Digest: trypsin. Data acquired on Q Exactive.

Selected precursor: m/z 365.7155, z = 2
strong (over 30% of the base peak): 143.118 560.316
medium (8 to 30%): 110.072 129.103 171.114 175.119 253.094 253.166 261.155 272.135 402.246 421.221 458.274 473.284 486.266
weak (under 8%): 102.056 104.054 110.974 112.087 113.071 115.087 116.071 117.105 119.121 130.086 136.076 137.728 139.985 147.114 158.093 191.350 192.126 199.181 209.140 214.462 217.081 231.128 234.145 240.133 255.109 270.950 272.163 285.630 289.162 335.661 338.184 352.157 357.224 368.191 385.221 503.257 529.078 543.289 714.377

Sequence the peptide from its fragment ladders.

In neutral form, the 2+ precursor at m/z 365.7155 has a mass of 729.416 Da.

y series from the C-terminal end, starting value H2O + H+ (19.018):
y1 175.119: +156.101 = R
y2 289.162: +114.043 = N
y3 402.246: +113.084 = L/I
y4 473.284: +71.038 = A
y5 560.316: +87.032 = S
MH+ exceeds the last y ion by 170.11, corresponding to possibly A + V, or G + L/I (order not shown)

What the steps support is <gap 170.11>SALNR; they leave the rest open. Leu and Ile weigh the same, so both are written L.

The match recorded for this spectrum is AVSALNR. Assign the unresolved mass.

Gap 170.11 -> AV (170.106)
Its calculated mass is 729.413 Da, and the precursor gives 729.416.

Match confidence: 98%
Ions assigned: 175.119 [y1], 289.162 [y2], 402.246 [y3], 473.284 [y4], 560.316 [y5], 171.114 [b2], 158.093 [y1-17], 272.135 [y2-17], 385.221 [y3-17], 543.289 [y5-17], 240.133 [b3-18], 143.118 [a2], 272.163 [internal-SAL], 112.087 [imm. R-17]